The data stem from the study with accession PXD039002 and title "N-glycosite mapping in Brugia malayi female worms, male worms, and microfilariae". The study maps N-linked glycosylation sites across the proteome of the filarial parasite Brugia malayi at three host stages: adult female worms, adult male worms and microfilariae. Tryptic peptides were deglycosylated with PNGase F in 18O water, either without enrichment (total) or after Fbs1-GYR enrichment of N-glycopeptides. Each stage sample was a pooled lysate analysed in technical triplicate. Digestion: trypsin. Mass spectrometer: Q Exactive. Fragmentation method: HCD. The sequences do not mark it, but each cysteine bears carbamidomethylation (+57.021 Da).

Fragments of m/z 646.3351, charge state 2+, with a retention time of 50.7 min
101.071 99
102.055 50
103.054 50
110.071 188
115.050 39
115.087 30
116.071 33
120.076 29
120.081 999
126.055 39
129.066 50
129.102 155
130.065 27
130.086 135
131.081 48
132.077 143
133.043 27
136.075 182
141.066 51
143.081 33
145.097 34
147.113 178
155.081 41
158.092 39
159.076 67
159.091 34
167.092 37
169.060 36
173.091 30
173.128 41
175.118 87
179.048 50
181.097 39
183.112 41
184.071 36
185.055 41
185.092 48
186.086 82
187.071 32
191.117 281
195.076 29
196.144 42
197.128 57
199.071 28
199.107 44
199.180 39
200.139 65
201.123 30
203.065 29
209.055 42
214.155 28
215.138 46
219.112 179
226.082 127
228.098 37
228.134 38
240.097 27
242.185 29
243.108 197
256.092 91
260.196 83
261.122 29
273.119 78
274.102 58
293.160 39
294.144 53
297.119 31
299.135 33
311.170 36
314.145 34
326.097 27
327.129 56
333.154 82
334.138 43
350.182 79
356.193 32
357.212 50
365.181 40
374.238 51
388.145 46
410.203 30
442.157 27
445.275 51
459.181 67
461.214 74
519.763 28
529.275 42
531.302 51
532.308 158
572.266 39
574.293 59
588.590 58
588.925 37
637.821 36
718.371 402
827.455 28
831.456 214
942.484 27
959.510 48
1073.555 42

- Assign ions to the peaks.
    101.071 imm(Q)
  120.081 imm(F)
  129.102 y1-18
  130.086 y1-17
  131.081 internal-SA-28
  141.066 internal-SA-18
  147.113 y1
  158.092 internal-AN-28
  159.076 internal-SA
  185.055 internal-DS-18
  186.086 internal-AN
  187.071 internal-AD
  191.117 a2
  200.139 internal-NI-28
  203.065 internal-DS
  219.112 b2
  228.134 internal-NI
  242.185 y2-18
  243.108 internal-NQ
  256.092 internal-ADS-18
  260.196 y2
  273.119 internal-SAN
  274.102 internal-ADS
  314.145 internal-ANQ
  333.154 b3
  356.193 internal-NQI
  357.212 y3-17
  374.238 y3
  388.145 internal-DSAN
  445.275 y4
  461.214 b4
  532.308 y5
  574.293 b5
  637.821 prec-17(2+)
  718.371 y7
  831.456 y8
  942.484 y9-17
  959.510 y9
  1073.555 y10

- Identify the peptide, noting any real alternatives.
  FANQIADSANIK
Posterior probability: 99%

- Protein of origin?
  Bm1988, isoform b (bma-srp-2.5, A0A0J9XMW6), residues 92 to 103 (other genes whose proteins hold it: 1).